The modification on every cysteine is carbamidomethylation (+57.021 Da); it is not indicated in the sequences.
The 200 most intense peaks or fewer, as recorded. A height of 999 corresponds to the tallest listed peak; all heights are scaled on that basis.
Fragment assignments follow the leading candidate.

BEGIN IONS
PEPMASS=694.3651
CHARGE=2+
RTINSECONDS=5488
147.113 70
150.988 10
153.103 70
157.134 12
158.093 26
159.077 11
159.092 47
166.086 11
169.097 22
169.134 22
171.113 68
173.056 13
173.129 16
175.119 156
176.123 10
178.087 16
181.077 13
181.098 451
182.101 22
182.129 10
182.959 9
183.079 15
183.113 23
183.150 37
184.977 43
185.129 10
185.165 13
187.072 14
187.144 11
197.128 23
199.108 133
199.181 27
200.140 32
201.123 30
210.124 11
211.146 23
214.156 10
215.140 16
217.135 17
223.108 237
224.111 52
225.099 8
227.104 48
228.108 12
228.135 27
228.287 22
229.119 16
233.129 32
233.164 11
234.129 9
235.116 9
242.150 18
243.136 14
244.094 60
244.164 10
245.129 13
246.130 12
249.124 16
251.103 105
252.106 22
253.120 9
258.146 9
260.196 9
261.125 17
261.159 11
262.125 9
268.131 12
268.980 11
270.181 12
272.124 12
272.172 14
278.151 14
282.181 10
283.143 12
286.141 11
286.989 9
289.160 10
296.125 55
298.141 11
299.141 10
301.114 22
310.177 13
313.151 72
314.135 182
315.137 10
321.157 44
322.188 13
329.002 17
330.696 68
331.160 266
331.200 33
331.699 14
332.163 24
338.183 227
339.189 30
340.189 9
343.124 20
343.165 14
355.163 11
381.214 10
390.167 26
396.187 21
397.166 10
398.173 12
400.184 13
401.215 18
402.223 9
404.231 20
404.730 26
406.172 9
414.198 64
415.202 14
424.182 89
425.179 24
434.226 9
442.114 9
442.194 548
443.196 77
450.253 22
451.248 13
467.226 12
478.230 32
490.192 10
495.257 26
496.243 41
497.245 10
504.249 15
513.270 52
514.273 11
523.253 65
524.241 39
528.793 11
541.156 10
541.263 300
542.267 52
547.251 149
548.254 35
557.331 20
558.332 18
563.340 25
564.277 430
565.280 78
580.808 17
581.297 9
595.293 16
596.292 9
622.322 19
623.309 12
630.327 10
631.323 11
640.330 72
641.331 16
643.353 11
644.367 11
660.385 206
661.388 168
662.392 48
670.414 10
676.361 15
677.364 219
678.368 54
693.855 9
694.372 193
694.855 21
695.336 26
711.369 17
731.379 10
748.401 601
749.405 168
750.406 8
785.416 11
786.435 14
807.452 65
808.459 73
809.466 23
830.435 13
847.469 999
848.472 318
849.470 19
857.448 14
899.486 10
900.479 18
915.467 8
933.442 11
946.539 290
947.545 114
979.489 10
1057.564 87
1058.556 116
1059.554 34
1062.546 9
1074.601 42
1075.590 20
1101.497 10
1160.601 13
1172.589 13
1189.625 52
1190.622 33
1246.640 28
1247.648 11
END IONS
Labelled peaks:
y1 +R 175.119
y2 +Y 338.183
y3 +E 467.226
y4 +P 564.277
y5 +L 677.364
y6 +A 748.401
y7 +V 847.469
y8 +V 946.539
y9 +Q 1074.601
y10 +D 1189.625
y11 +G 1246.640
b2 +(ac)-VG 199.108
b3 +D 314.135
b4 +Q 442.194
b5 +V 541.263
b6 +V 640.330
b7 +A 711.369
y1-NH3 158.093
y2-NH3 321.157
y4-NH3 547.251
y6-NH3 731.379
y7-NH3 830.435
y9-NH3 1057.564
y9-H2O++ 528.793
y10-NH3 1172.589
b2-H2O 181.098
b3-H2O 296.125
b4-H2O 424.182
b5-H2O 523.253
b5-NH3 524.241
b6-H2O 622.322
b6-NH3 623.309
a2 171.113
a3 286.141
a4 414.198
a5 513.270
int(AL-CO) 157.134
int(GD) 173.056
int(LP-CO) 183.150
int(AL) 185.129
int(QV-CO) 200.140
int(LP) 211.146
int(PE) 227.104
int(QV) 228.135
int(DQ) 244.094
int(VVA) 270.181
int(ALP) 282.181
int(GDQ) 301.114
int(LPE) 340.189
int(PEY) 390.167
int(GDQV) 400.184
y1 isotope 176.123
b2-H2O isotope 182.101
int(PE) isotope 228.108
b3 isotope 315.137
y2 isotope 339.189
a4 isotope 415.202
b4 isotope 443.196
a5 isotope 514.273
b5 isotope 542.267
y4-NH3 isotope 548.254
y4 isotope 565.280
b6 isotope 641.331
y5 isotope 678.368
y6 isotope 749.405
y6 2nd isotope 750.406
y7 isotope 848.472
y7 2nd isotope 849.470
y8 isotope 947.545
y10 isotope 1190.622
y11 isotope 1247.648
Matches: {"(ac)-VGDQVVALPEYR": "more likely than not"}

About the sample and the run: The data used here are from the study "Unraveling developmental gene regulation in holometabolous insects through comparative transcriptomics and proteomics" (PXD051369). Derived from Bombyx mori. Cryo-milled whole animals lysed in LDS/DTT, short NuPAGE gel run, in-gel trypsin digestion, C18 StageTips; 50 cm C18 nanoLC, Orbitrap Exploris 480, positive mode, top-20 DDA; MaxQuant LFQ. Protease: trypsin. MS2 spectra: HCD, acquired on Orbitrap Exploris 480.